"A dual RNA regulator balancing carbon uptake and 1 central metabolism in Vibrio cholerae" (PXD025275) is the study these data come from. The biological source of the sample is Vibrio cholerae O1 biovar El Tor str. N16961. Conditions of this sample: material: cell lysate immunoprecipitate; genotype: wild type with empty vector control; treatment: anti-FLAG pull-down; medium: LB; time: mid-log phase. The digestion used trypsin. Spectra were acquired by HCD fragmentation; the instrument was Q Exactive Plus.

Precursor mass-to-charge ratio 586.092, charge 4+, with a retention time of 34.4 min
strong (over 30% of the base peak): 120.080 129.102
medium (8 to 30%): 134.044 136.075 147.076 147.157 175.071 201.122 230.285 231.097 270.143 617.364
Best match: KKILESLINLSAEVLTVPDMK (confidence 0.60)
Precursor neutral mass: 2340.339 Da
Fragment ions:
  129.102 b2 2+